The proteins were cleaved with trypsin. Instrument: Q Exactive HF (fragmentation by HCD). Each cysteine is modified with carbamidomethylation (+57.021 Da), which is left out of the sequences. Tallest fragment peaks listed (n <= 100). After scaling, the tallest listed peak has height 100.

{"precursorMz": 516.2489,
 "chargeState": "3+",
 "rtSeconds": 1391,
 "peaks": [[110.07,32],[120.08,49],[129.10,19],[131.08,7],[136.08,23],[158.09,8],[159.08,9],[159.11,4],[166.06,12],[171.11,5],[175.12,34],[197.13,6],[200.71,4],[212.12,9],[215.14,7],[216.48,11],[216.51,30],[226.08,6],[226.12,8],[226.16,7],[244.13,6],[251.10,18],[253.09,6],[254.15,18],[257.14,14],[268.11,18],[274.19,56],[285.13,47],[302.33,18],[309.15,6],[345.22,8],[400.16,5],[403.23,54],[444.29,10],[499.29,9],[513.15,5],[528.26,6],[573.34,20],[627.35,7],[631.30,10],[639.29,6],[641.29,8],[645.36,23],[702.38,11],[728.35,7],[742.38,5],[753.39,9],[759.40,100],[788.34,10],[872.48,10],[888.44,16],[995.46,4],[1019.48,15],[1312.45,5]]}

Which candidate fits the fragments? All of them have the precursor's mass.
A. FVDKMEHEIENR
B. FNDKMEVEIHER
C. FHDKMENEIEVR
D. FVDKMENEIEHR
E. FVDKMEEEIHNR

C (FHDKMENEIEVR). Matched b and y ions per candidate: 1 for A, 1 for B, 11 for C, 1 for D and 1 for E.

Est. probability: 99%
Assigned peaks:
| m/z | ion |
|---|---|
| 759.40 | y6 |
| 274.19 | y2 |
| 403.23 | y3 |
| 120.08 | imm F |
| 285.13 | b2 |
| 175.12 | y1 |
| 110.07 | imm H |
| 645.36 | y5 |
| 888.44 | y7 |
| 1019.48 | y8 |
| 257.14 | a2 |
| 788.34 | b6 |
| 499.29 | y4-NH3 |
| 641.29 | b5-H2O |
| 158.09 | y1-NH3 |
| 627.35 | y5-H2O |
| 253.09 | int(HD) |
| 244.13 | int(DK) |
| 528.26 | b4 |
| 742.38 | y6-NH3 |
| 400.16 | b3 |
Another precursor seems to contribute: GTIGEEVVAR (2+), giving b2 159.08, y3 345.22, y4 444.29, y5 573.34, y6 702.38, y8 872.48